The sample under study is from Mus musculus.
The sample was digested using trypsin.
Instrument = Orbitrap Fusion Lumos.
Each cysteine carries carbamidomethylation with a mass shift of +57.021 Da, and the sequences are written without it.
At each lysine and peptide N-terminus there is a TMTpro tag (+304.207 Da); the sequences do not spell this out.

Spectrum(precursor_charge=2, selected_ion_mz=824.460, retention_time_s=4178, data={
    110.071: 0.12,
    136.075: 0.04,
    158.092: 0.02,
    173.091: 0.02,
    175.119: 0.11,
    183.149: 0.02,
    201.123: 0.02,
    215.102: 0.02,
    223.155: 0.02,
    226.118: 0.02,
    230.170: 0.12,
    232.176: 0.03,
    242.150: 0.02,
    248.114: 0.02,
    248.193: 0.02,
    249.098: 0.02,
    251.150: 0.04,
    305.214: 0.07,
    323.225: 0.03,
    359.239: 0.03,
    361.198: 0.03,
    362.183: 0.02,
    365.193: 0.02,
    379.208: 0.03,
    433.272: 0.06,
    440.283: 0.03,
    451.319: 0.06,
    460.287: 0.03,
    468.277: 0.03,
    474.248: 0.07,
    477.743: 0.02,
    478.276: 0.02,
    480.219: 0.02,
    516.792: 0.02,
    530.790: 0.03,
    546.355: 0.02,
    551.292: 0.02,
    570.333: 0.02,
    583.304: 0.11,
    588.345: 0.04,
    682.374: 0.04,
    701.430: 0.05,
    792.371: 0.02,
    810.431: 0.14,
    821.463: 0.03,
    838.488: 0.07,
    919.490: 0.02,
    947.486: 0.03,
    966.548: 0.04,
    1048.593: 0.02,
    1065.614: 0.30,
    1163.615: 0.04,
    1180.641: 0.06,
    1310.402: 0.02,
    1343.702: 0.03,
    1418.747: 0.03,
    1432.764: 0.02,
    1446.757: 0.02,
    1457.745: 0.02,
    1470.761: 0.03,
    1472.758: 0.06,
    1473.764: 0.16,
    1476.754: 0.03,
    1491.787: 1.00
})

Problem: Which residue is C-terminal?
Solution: Arginine, written R.

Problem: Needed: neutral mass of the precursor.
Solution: (m/z − 1.00728) × 2 = 1646.905 Da.

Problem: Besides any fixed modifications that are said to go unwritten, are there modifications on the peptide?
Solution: No modification to report.

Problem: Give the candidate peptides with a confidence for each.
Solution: YDVQHLQTALR
ID confidence: 99%

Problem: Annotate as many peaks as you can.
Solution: {"110.071": "imm(H)", "136.075": "imm(Y)", "158.092": "y1-NH3", "173.091": "int. TA", "175.119": "y1", "215.102": "int. DV", "223.155": "int. HL-CO", "242.150": "int. LQ", "251.150": "int. HL", "305.214": "intact tag", "359.239": "y3", "365.193": "int. VQH", "379.208": "int. QHL", "440.283": "a1", "460.287": "y4", "468.277": "b1", "474.248": "b5²⁺", "478.276": "int. VQHL", "480.219": "int. DVQH", "530.790": "b6²⁺", "570.333": "y5-H2O", "583.304": "b2", "588.345": "y5", "682.374": "b3", "701.430": "y6", "810.431": "b4", "821.463": "y7-NH3", "838.488": "y7", "919.490": "a5", "947.486": "b5", "966.548": "y8", "1048.593": "y9-NH3", "1065.614": "y9", "1163.615": "y10-NH3", "1180.641": "y10"}

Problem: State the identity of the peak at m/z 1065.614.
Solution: The signal at m/z 1065.614 is annotated y9: the last 9 residues (VQHLQTALR), charge 1+.